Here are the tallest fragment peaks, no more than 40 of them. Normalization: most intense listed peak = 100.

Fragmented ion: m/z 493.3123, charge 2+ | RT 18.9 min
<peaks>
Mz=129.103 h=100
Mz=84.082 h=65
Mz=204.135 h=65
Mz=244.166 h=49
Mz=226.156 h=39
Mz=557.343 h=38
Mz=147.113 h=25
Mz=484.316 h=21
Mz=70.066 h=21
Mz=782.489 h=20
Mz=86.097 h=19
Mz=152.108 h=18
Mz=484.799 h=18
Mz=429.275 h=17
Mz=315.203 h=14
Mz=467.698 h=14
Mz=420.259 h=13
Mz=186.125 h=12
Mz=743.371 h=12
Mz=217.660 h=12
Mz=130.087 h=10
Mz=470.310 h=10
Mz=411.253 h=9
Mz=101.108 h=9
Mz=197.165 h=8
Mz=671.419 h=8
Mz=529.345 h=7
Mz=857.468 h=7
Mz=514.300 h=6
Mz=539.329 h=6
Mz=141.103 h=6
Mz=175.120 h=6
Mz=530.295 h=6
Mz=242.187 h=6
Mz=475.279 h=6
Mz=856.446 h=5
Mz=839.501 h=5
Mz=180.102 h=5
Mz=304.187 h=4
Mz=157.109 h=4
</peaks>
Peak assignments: 129.10 y1-H2O; 84.08 Imm-K-NH3; 204.14 y2; 226.16 PK internal; 557.34 b5; 147.11 y1; 70.07 Imm-P; 782.49 b7; 86.10 Imm-L/I; 484.80 precursor-NH3^2; 429.28 y4; 315.20 y6^2; 420.26 b8^2; 186.13 y2-H2O; 130.09 y1-NH3; 470.31 b4; 411.25 b8-H2O^2; 101.11 Imm-K; 529.35 a5; 539.33 b5-H2O; 839.50 b8
Rank 1: RSLLSPKGK - 99%
Mods: none
Calculated mass: 984.6080 Da
Precursor error: +2.1 ppm
Backbone bonds with an ion: 5 of 8
Source protein: Protein FAM98A (Fam98a, Q3TJZ6)
Residues: 254-262
Protein's organism: Mus musculus
Neutral mass: 984.610 Da
Order not shown by the fragments: R1-L3, P6-K7

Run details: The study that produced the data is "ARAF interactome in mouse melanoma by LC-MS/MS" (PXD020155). The sample under study is from Mus musculus. Sample conditions: strain: NRAS-mutated mouse melanoma cells; material: cultured melanoma cells; medium: HAM F-12 with 10% fetal bovine serum; extract: anti-ARAF immunoprecipitation, on-bead tryptic digest. The digestion used trypsin. Instrument used: Q Exactive HF-X. Fragmentation used: HCD.